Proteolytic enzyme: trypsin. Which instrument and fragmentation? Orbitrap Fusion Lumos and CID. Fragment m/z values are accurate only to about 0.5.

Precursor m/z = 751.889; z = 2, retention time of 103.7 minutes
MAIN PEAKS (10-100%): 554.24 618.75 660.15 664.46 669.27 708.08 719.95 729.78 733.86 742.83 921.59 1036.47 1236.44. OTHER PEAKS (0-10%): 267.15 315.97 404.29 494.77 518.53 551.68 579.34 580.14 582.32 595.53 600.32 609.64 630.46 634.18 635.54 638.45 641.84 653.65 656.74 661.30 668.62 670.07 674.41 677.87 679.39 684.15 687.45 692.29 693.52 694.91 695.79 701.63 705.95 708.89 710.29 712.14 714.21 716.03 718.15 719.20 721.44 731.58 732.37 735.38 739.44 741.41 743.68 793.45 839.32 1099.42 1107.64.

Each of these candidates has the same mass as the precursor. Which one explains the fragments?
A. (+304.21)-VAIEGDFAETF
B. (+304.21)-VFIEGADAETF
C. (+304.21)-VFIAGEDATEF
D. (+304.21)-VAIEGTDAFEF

Answer B: (+304.21)-VFIEGADAETF. Matches among the b and y ions: 7 for A, 14 for B, 10 for C and 3 for D.

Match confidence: 0.99
Annotated peaks: y2 = 267.15, b1 = 404.29, y5 = 582.32, b3 = 664.46, y7-H2O = 692.29, y7 = 710.29, precursor-H2O²⁺ = 742.83, b4 = 793.45, y8 = 839.32, b6 = 921.59, b7 = 1036.47, y10 = 1099.42, b8 = 1107.64